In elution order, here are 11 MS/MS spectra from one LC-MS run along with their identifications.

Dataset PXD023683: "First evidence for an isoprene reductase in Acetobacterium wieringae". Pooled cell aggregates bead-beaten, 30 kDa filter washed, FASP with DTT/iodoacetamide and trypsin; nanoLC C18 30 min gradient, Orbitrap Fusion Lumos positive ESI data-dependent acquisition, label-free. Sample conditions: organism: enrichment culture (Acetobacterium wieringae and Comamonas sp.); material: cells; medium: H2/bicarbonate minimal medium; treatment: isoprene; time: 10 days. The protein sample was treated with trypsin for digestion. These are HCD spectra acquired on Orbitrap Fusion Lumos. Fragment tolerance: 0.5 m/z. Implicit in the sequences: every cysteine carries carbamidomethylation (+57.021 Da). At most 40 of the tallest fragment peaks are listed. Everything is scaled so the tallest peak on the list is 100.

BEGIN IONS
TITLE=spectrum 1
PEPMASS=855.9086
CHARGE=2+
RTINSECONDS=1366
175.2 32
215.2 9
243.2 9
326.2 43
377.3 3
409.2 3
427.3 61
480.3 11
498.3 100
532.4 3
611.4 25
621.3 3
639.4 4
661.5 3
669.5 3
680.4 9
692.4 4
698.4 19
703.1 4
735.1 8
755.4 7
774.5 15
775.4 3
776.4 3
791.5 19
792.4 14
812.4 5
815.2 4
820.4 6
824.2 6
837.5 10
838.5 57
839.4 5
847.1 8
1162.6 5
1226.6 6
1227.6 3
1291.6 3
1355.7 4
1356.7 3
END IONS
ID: EILESDM(+15.99)TDEEKKK
P(correct): 0.90
Also possible: nothing close
Bonds covered: 6 of 13
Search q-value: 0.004
Assigned peaks: 791.5 -> y13 2+, 243.2 -> b2, 215.2 -> a2, 847.1 -> prec-H2O 2+, 735.1 -> y12 2+, 1226.6 -> y10, 1355.7 -> y11, 532.4 -> y4, 661.5 -> y5, 1227.6 -> y10 13C, 1356.7 -> y11 13C

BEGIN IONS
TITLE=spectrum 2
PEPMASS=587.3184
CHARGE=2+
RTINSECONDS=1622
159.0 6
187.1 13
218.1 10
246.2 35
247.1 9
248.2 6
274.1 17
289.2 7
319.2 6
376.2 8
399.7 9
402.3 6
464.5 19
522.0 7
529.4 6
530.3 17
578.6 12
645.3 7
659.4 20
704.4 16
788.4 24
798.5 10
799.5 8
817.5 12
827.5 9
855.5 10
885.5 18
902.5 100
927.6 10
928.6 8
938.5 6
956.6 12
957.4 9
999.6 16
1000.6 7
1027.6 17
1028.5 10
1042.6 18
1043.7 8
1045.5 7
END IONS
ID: MDEIRPITAK
P(correct): 0.99
Also possible: nothing close
Bonds covered: 7 of 9
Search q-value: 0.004
Assigned peaks: 464.5 -> y8 2+, 1042.6 -> y9, 1027.6 -> b9, 578.6 -> prec-H2O 2+, 956.6 -> b8, 855.5 -> b7, 927.6 -> y8, 218.1 -> y2, 1028.5 -> b9 13C, 798.5 -> y7, 399.7 -> y7 2+, 957.4 -> b8 13C, 247.1 -> b2, 827.5 -> a7, 1043.7 -> y9 13C, 376.2 -> b3, 645.3 -> b5, 522.0 -> y9 2+, 319.2 -> y3, 938.5 -> b8-H2O, 529.4 -> y5

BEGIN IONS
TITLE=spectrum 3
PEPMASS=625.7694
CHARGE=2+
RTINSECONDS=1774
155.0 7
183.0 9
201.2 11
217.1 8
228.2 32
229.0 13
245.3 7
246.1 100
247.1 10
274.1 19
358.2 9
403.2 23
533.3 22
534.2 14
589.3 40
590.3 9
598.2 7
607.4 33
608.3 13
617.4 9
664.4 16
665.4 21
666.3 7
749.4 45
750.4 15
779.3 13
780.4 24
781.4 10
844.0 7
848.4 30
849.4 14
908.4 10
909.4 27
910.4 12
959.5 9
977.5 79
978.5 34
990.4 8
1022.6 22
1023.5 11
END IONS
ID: CIEVCPMDAR
P(correct): 0.99
Also possible: nothing close
Bonds covered: 4 of 9
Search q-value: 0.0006
Assigned peaks: 246.1 -> y2 or a2, 977.5 -> y8, 749.4 -> y6, 589.3 -> y5, 978.5 -> y8 13C, 228.2 -> y2-H2O, 848.4 -> y7, 403.2 -> b3, 274.1 -> b2, 750.4 -> y6 13C, 849.4 -> y7 13C, 590.3 -> y5 13C

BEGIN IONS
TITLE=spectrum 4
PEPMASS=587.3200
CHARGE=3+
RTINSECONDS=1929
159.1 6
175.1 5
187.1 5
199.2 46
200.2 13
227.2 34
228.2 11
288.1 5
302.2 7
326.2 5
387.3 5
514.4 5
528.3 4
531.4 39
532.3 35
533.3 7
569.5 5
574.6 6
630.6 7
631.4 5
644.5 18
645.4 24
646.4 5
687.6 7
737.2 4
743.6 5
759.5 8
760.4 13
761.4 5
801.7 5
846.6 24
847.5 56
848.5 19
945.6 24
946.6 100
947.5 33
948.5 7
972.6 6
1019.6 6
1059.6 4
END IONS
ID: SAEVLLKEDGSTELIR
P(correct): 0.90
Also possible: nothing close
Bonds covered: 5 of 15
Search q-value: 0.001
Assigned peaks: 687.6 -> y12 2+, 1019.6 -> y9, 159.1 -> b2, 574.6 -> y10 2+, 801.7 -> y14 2+, 387.3 -> b4, 175.1 -> y1

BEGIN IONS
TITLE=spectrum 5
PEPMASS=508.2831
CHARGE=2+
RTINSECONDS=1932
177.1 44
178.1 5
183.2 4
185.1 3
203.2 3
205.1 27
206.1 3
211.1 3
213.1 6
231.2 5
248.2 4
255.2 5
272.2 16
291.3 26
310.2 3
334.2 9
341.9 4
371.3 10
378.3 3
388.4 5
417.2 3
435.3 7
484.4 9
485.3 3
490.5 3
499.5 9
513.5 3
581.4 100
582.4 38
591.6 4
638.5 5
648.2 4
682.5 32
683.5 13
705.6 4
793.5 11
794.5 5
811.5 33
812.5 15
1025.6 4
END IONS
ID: GFETPIVPR
P(correct): 0.99
Also possible: nothing close
Bonds covered: 6 of 8
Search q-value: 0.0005
Assigned peaks: 581.4 -> y5, 177.1 -> a2, 582.4 -> y5 13C, 811.5 -> y7, 682.5 -> y6, 205.1 -> b2, 291.3 -> y5 2+, 272.2 -> y2, 812.5 -> y7 13C, 683.5 -> y6 13C, 793.5 -> y7-H2O, 371.3 -> y3, 334.2 -> b3, 499.5 -> prec-H2O 2+, 484.4 -> y4, 435.3 -> b4, 255.2 -> y2-NH3, 341.9 -> y6 2+, 485.3 -> y4 13C, 417.2 -> b4-H2O

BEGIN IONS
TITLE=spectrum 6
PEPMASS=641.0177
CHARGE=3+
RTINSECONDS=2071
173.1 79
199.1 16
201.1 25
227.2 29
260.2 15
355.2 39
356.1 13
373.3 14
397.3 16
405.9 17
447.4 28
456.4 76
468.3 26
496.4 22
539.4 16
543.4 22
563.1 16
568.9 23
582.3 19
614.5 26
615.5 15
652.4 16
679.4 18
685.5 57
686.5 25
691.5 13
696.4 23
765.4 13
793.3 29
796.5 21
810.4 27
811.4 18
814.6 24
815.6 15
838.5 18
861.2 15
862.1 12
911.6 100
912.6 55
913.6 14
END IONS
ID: TVPEQLNNNPEAAGIILK
P(correct): 0.90
Also possible: nothing close
Bonds covered: 8 of 17
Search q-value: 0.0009
Assigned peaks: 911.6 -> y9, 173.1 -> a2, 456.4 -> y9 2+, 685.5 -> y7, 912.6 -> y9 13C, 614.5 -> y6, 201.1 -> b2, 686.5 -> y7 13C, 814.6 -> y8, 543.4 -> y5, 260.2 -> y2, 815.6 -> y8 13C, 861.2 -> y16 2+, 373.3 -> y3, 765.4 -> b7-NH3

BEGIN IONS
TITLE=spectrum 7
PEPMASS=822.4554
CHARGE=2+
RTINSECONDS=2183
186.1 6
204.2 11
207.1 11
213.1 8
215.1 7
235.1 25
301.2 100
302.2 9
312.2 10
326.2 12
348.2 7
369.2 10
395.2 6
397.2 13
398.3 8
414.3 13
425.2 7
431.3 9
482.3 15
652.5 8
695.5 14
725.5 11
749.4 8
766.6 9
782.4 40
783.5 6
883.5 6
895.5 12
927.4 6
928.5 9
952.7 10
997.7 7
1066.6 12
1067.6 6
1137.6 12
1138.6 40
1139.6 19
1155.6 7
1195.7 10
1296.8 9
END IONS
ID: YALTENGISPLAIPGK
P(correct): 0.99
Also possible: nothing close
Bonds covered: 11 of 15
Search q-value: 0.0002
Assigned peaks: 301.2 -> y3, 782.4 -> y8, 235.1 -> b2, 695.5 -> y7, 414.3 -> y4, 397.2 -> y4-NH3, 895.5 -> y9, 1066.6 -> y11, 207.1 -> a2, 204.2 -> y2, 952.7 -> y10, 1195.7 -> y12, 431.3 -> b4-H2O, 1296.8 -> y13, 749.4 -> b7, 348.2 -> b3, 186.1 -> y2-H2O, 1067.6 -> y11 13C, 783.5 -> y8 13C

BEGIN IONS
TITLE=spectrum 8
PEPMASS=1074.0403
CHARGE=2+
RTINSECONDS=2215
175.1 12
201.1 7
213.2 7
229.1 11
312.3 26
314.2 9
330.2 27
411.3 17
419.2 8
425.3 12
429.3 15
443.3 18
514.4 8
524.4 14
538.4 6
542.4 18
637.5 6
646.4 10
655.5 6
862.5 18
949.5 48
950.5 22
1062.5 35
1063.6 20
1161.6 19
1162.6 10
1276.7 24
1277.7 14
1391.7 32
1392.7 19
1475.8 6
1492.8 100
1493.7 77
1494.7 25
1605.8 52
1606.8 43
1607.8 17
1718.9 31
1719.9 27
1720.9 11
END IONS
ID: VETVLITDDVISSENIEDR
P(correct): 0.99
Also possible: nothing close
Bonds covered: 14 of 18
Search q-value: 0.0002
Assigned peaks: 1492.8 -> y13, 1493.7 -> y13 13C, 1605.8 -> y14, 949.5 -> y8, 1606.8 -> y14 13C, 1062.5 -> y9, 1391.7 -> y12, 1718.9 -> y15, 1719.9 -> y15 13C, 330.2 -> b3, 312.3 -> b3-H2O, 1276.7 -> y11, 950.5 -> y8 13C, 1063.6 -> y9 13C, 1392.7 -> y12 13C, 1161.6 -> y10, 542.4 -> b5, 862.5 -> y7, 411.3 -> b4-H2O, 429.3 -> b4, 1277.7 -> y11 13C, 524.4 -> b5-H2O, 175.1 -> y1, 229.1 -> b2, 1162.6 -> y10 13C, 646.4 -> y5, 514.4 -> a5, 419.2 -> y3, 201.1 -> a2, 637.5 -> b6-H2O, 1475.8 -> y13-NH3, 655.5 -> b6

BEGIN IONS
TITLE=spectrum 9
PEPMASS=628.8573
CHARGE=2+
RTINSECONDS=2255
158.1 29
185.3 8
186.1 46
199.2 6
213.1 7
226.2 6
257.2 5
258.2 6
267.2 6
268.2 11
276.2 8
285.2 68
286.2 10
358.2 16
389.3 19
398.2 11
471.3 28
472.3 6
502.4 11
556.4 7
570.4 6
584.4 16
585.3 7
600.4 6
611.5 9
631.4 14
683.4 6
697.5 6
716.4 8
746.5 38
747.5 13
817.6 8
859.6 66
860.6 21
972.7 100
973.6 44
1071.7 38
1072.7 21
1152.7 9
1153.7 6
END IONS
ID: NAVLIDEIIEK
P(correct): 0.99
Also possible: nothing close
Bonds covered: 8 of 10
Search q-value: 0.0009
Assigned peaks: 972.7 -> y8, 285.2 -> b3, 859.6 -> y7, 186.1 -> b2, 973.6 -> y8 13C, 746.5 -> y6, 1071.7 -> y9, 158.1 -> a2, 1072.7 -> y9 13C, 860.6 -> y7 13C, 389.3 -> y3, 631.4 -> y5, 747.5 -> y6 13C, 398.2 -> b4, 502.4 -> y4, 268.2 -> b3-NH3, 276.2 -> y2, 267.2 -> b3-H2O, 258.2 -> y2-H2O, 257.2 -> a3

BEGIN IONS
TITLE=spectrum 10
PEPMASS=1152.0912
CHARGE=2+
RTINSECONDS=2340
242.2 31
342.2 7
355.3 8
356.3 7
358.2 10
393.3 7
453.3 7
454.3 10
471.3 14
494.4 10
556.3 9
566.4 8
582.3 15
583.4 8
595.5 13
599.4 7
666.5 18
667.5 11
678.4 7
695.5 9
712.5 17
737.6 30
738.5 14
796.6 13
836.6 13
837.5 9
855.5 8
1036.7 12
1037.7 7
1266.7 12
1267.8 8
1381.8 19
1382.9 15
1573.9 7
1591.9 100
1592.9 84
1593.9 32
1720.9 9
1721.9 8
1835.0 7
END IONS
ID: IQLNNEPIDDDSLVAATTFVK
P(correct): 0.99
Also possible: nothing close
Bonds covered: 14 of 20
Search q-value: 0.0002
Assigned peaks: 1591.9 -> y15, 1592.9 -> y15 13C, 242.2 -> b2, 737.6 -> y7, 1381.8 -> y13, 666.5 -> y6, 712.5 -> b6, 1382.9 -> y13 13C, 738.5 -> y7 13C, 595.5 -> y5, 836.6 -> y8, 796.6 -> y15 2+, 1266.7 -> y12, 1036.7 -> y10, 494.4 -> y4, 1720.9 -> y16, 837.5 -> y8 13C, 695.5 -> b6-NH3, 566.4 -> b5-NH3, 355.3 -> b3, 1721.9 -> y16 13C, 393.3 -> y3, 1835.0 -> y17, 1573.9 -> y15-H2O

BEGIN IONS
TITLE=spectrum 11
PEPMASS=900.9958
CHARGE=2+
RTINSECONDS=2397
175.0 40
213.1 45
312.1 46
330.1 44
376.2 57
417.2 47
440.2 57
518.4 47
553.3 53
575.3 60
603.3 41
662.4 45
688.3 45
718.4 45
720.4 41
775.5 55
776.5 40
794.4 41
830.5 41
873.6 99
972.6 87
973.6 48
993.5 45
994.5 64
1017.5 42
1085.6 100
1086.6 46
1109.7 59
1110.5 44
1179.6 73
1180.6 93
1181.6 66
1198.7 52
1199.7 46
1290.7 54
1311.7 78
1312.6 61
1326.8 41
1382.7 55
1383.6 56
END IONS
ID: YPDVQLIVGNIATGAAAK
P(correct): 0.90
Also possible: nothing close
Bonds covered: 8 of 17
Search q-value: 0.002
Assigned peaks: 1085.6 -> y12, 873.6 -> y10, 972.6 -> y11, 575.3 -> a5, 376.2 -> b3, 1198.7 -> y13, 973.6 -> y11 13C, 518.4 -> y6, 417.2 -> y5, 1086.6 -> y12 13C, 1199.7 -> y13 13C, 603.3 -> b5, 1326.8 -> y14